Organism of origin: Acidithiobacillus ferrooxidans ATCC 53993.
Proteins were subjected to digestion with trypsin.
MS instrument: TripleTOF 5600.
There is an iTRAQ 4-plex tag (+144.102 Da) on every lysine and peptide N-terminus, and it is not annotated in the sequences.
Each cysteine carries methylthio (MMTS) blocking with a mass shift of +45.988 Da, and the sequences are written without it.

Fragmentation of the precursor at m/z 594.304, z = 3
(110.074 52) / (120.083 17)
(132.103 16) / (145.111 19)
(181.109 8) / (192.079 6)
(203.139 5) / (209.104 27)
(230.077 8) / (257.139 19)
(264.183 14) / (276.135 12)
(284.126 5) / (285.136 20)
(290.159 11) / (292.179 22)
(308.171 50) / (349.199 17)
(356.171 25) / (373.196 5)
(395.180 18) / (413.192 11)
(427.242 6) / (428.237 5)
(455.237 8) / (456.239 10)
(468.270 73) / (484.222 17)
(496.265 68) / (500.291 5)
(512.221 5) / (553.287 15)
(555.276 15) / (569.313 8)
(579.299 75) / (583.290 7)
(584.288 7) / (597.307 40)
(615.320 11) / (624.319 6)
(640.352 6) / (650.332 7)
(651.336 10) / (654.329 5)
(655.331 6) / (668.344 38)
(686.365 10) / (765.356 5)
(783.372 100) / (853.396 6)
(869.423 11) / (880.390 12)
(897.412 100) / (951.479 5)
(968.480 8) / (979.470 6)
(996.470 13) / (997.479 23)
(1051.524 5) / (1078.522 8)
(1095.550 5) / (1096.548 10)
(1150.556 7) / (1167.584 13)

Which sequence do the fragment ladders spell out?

Precursor neutral mass is 1779.890 Da (m/z 594.304, charge state 3+).

The y series goes from the C-terminus, and its starting value is water plus a proton (19.018):
y1 132.103: +113.085 = L/I
y2 203.139: +71.036 = A
y(n) 615.320: +412.181 = a gap of unknown composition
y(n) 686.365: +71.045 = A
The last y ion falls 1094.53 short of MH+, which corresponds to a gap of unknown composition

b ions read from the N-terminal end; the starting point is a proton (1.007):
b1 292.179: +291.172 = F with the terminal +144.10
b2 349.199: +57.020 = G
b3 496.265: +147.066 = F
b4 597.307: +101.042 = T
b5 668.344: +71.037 = A
b6 783.372: +115.028 = D
b7 897.412: +114.040 = N
b9 1095.550: +198.138 = maybe V + V

Together the steps give FGFTADN<198.138>A<412.181>AL, with each open stretch written as its mass. Leu and Ile weigh the same, so both are written L.

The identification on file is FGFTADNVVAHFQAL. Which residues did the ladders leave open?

198.138: VV, 198.137 by calculation
412.181: HFQ, 412.186 by calculation
Total: 1779.907 Da calculated, 1779.890 Da from the precursor.

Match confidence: 99%
Matched peaks: 110.074 imm(H); 120.083 imm(F); 132.103 y1; 181.109 AH-CO internal; 203.139 y2; 209.104 AH internal; 230.077 DN internal; 257.139 HF-CO internal; 264.183 a1; 276.135 FQ internal; 285.136 HF internal; 292.179 b1; 308.171 y5 2+; 349.199 b2; 356.171 AHF internal; 413.192 HFQ internal; 455.237 VAHF internal; 468.270 a3; 496.265 b3; 579.299 b4-H2O; 584.288 y11-NH3 2+; 597.307 b4; 615.320 y5; 640.352 a5; 650.332 b5-H2O; 668.344 b5; 686.365 y6; 765.356 b6-H2O; 783.372 b6; 869.423 a7; 880.390 b7-NH3; 897.412 b7; 979.470 b8-NH3; 1078.522 b9-NH3; 1095.550 b9; 1096.548 y10-NH3; 1167.584 y11-NH3